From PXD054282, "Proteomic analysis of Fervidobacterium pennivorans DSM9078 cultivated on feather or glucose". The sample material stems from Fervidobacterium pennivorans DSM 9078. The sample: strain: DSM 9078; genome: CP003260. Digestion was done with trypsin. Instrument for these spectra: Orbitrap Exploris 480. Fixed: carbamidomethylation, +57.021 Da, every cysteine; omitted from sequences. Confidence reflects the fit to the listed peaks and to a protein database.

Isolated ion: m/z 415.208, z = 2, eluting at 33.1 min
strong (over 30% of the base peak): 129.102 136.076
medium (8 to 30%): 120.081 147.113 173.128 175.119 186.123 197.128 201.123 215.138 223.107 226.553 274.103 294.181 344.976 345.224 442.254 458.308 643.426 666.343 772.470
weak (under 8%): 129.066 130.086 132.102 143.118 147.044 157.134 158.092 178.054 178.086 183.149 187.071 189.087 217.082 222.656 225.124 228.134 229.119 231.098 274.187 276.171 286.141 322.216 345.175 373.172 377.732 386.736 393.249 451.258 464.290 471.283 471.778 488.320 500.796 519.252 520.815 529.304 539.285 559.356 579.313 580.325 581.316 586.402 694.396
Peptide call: YSDAVFK (99%)
PTMs: none | Formula: C39H56N8O12 | Calculated mass: 828.4018 Da | Explained intensity: 44% | Cleavages seen: 6 of 6 | Species: Fervidobacterium pennivorans | Neutral mass: 828.401 Da
Fragment ions:
ion	m/z
y1	147.113
y2	294.181
y3	393.249
y4	464.290
y5	579.313
y6	666.343
y1-H2O	129.102
y1-NH3	130.086
y2-H2O	276.171
a2	223.107
int(SDA)	274.103
int(DAV)	286.141
int(SDAV)	373.172
imm. F	120.081
imm. Y	136.076
Probable co-eluting peptide: EIVEEGKIAVR [z=3] - y1 175.119, y2 274.187, y3 345.224, y4 458.308, y5 586.402, y6 643.426, y7 772.470